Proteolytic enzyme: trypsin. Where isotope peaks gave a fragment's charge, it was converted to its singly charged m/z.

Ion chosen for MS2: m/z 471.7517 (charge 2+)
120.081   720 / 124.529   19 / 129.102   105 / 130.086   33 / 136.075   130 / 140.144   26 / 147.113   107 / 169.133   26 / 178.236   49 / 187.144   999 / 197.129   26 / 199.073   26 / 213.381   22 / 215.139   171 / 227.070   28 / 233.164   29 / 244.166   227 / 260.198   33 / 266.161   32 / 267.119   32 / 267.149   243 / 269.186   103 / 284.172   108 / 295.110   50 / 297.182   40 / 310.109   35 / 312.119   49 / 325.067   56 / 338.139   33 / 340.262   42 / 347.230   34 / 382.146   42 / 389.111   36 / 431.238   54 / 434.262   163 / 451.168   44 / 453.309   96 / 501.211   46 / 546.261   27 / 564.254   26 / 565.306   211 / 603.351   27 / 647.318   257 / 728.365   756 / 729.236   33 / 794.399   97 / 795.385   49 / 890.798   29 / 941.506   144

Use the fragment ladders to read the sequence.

From precursor m/z 471.7517 and charge 2+, the neutral mass comes to 941.489 Da.

Starting from water plus a proton (19.018), the y series reads from the C-terminus:
y1 147.113: +128.095 = K
y2 260.198: +113.085 = L/I
y3 347.230: +87.032 = S
y4 434.262: +87.032 = S
y5 565.306: +131.044 = M
y6 728.365: +163.059 = Y
Difference between MH+ and the last y ion: 214.13 = tentatively L/I + T, order unknown

So far the sequence reads (214.13 Da)YMSSLK, with masses in place of the unread parts. Any L could be I.

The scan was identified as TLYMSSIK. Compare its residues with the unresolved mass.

Gap 214.13 -> TL (214.132)
The peptide's calculated mass is 941.489 Da.

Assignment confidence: 0.99
Interpreted peaks:
- y1-H2O, 129.102
- y1-NH3, 130.086
- imm. Y, 136.075
- y1, 147.113
- a2, 187.144
- b2-H2O, 197.129
- b2, 215.139
- y2, 260.198
- internal YM-CO, 267.119
- internal YM, 295.110
- y3, 347.230
- internal YMS, 382.146
- y4, 434.262
- y5, 565.306
- y6, 728.365